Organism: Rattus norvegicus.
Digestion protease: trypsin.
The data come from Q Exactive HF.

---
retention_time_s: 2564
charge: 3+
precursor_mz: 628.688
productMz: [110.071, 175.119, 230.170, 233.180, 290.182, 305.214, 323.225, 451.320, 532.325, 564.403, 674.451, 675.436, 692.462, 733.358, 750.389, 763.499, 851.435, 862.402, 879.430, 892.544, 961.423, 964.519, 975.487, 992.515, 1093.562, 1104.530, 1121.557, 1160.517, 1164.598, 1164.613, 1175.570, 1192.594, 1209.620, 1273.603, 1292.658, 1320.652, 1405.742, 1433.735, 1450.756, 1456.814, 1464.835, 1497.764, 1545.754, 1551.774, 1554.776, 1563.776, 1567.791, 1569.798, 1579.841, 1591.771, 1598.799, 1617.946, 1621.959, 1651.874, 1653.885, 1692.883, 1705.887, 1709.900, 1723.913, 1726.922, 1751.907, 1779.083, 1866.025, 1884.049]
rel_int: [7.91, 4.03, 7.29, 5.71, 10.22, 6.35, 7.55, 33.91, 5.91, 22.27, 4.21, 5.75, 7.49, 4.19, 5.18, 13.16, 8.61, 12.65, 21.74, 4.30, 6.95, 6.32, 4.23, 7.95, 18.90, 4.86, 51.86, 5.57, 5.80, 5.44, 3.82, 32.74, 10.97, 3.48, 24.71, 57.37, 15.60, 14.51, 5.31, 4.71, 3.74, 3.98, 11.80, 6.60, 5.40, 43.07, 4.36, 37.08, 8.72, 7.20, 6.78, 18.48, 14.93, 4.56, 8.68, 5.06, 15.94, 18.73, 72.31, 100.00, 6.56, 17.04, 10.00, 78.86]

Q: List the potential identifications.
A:
1. (tmtpro)-RC(cam)EELEAQLK(tmtpro) [0.99]

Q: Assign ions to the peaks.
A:
451.320,y(1)
564.403,y(2)
692.462,y(3)
763.499,y(4)
892.544,y(5)
750.389,b(3)
879.430,b(4)
992.515,b(5)
1121.557,b(6)
1192.594,b(7)
1320.652,b(8)
1433.735,b(9)
674.451,y(3)-18
675.436,y(3)-17
1405.742,y(9)-18
733.358,b(3)-17
862.402,b(4)-17
975.487,b(5)-17
1104.530,b(6)-17
1175.570,b(7)-17
851.435,a(4)
964.519,a(5)
1093.562,a(6)
1164.598,a(7)
1292.658,a(8)
1884.049,p
305.214,whole tag

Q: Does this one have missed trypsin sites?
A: Missed cleavage count: 1; located after R1.

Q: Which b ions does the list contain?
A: b3, b4, b5, b6, b7, b8 and b9.

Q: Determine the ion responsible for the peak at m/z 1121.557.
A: That peak, m/z 1121.557, is b(6): the first 6 residues (RCEELE), charge 1+.

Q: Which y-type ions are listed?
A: y1, y2, y3, y4 and y5.